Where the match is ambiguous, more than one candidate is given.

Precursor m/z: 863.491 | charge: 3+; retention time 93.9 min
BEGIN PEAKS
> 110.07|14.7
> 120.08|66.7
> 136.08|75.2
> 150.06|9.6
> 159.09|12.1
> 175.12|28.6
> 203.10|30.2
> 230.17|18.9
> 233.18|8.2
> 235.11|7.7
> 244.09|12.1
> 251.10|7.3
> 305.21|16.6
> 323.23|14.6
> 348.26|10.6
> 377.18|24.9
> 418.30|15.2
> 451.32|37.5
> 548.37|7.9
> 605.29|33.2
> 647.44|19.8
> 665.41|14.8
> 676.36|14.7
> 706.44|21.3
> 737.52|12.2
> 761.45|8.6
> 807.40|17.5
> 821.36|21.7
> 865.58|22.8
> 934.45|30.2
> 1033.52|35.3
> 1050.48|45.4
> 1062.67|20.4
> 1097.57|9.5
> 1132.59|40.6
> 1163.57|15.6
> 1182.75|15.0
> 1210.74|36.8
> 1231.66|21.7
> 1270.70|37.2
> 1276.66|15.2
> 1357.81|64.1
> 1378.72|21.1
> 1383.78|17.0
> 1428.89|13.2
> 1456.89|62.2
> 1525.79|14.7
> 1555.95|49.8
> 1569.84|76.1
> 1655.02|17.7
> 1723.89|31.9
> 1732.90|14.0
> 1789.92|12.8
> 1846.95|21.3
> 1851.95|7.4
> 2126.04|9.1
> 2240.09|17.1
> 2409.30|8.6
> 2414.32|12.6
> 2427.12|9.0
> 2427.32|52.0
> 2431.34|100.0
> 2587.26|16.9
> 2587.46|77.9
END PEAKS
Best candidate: [+304.2071]-K[+304.2071]QPTFFVVVLTDIDSDR
Estimated confidence: 99%
Other possibilities: none close
Modified residues: a TMTpro tag on the N-terminus and a TMTpro tag on K1
Elemental formula: C106[13C]14H192N24[15N]4O34
Bond coverage: 12 of 16
Protein: SET binding factor 2 (Sbf2, A0A8I6A009)
Position in protein: 61-77
Observed mass: 2587.451 Da
Order not shown by the fragments: P3-T4, T11-D12, I13-D14, S15-D16
Ion assignments:
Imm-F 120.08
b6 1357.81
b7 1456.89
b8 1555.95
y10 1132.59
b5 1210.74
y9 1033.52
y5 605.29
y15 1723.89
y8 934.45
y1 175.12
y3 377.18
b2 865.58
y7 821.36
y11 1231.66
y12 1378.72
b9 1655.02
cleaved tag 305.21
a5 1182.75
y13 1525.79
a7 1428.89
b1 737.52
y16 1851.95
Another precursor seems to contribute: [+304.2071]-QNEMNELISDSGQNAITSFPS (3+, m/z 862.75): y2 203.10, b3 676.36, b4 807.40, b6 1050.48, b7 1163.57, b8 1276.66

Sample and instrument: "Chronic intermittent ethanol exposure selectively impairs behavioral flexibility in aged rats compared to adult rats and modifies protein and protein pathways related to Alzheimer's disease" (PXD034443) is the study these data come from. Sample from Rattus norvegicus. The peptides result from digestion with trypsin. Analysis was carried out on Q Exactive HF.